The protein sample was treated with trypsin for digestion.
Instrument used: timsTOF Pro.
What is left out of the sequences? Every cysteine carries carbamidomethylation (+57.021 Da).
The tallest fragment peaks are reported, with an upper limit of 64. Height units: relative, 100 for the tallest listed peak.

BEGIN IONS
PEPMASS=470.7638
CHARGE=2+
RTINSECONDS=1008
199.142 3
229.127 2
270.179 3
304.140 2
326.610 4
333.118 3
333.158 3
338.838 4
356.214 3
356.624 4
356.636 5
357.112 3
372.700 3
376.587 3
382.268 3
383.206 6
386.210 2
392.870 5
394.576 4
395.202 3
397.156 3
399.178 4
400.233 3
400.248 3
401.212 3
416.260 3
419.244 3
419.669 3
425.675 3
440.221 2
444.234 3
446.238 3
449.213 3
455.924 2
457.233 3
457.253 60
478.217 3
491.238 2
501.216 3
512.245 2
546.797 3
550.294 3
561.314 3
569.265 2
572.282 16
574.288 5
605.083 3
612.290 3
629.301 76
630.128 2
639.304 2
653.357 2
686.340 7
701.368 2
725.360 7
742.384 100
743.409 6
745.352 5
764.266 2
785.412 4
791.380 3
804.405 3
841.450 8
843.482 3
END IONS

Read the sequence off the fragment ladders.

Given a precursor m/z of 470.7638 and a charge of 2+, the neutral mass equals 939.513 Da.

y ions, from the C-terminus, starting at water plus a proton (19.018):
y? 400.233: +381.215 = unidentified residues
y? 457.253: +57.020 = G
y? 572.282: +115.029 = D
y? 629.301: +57.019 = G
y? 742.384: +113.083 = L/I
y? 841.450: +99.066 = V
Mass difference, last y ion to MH+: 99.07 = V

From these steps alone: VVLGDG(381.215 Da). L stands for leucine or isoleucine, which have the same mass.

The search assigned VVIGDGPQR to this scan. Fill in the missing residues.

381.215 Da is PQR, whose residues add up to 381.212.
Peptide mass: 939.514 Da (calculated).

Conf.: secure
Assignments: b2 at 199.142; y4^2 at 229.127; internal VIG at 270.179; y3-NH3 at 383.206; y3 at 400.233; y4-NH3 at 440.221; y4 at 457.253; y5 at 572.282; y6 at 629.301; y7-NH3 at 725.360; y7 at 742.384; y8 at 841.450